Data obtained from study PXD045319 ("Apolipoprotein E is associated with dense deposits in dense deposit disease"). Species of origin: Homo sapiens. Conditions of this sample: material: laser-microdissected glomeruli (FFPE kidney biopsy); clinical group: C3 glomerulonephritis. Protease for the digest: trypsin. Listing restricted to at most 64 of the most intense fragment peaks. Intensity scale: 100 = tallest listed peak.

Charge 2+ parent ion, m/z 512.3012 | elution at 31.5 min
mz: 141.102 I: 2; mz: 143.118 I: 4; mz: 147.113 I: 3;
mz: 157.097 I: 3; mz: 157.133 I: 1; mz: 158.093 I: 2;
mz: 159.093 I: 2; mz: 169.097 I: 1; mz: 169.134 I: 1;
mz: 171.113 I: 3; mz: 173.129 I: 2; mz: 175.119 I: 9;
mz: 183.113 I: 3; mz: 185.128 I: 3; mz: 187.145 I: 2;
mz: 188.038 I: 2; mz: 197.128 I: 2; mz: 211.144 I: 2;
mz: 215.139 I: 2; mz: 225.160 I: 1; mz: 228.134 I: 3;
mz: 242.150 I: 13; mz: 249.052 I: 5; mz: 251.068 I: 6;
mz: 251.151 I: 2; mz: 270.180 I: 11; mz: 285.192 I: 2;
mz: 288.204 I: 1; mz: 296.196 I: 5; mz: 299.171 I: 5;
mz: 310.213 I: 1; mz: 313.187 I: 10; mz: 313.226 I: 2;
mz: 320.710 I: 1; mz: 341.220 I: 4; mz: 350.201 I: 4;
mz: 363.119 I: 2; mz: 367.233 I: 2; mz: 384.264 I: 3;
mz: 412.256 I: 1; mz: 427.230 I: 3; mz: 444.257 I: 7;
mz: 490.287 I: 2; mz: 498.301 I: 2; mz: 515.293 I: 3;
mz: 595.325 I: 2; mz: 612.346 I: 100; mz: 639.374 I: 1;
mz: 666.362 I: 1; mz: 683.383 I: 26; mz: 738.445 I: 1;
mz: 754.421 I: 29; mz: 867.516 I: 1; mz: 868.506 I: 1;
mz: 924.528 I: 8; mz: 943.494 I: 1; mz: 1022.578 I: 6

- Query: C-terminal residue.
  Arginine, R.

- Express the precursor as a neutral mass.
  1022.588 Da [(m/z − 1.00728) × 2].

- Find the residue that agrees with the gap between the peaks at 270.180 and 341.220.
  Gap: 71.040 | Match: alanine (A) | Residue mass: 71.037

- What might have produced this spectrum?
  {"VGLAAPAPTAR": 0.99}

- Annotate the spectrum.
  175.12: y1, 444.26: y4, 515.29: y5, 612.35: y6, 683.38: y7, 754.42: y8, 924.53: y10, 157.10: b2, 270.18: b3, 341.22: b4, 412.26: b5, 158.09: y1-17, 427.23: y4-17, 595.33: y6-17, 666.36: y7-17, 313.23: a4, 384.26: a5, 141.10: int. AP-28, 143.12: int. GL-28, 157.13: int. LA-28, 169.10: int. AP, 171.11: int. GL, 185.13: int. LA, 242.15: int. GLA, 313.19: int. GLAA

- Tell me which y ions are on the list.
  y1, y4, y5, y6, y7, y8 and y10.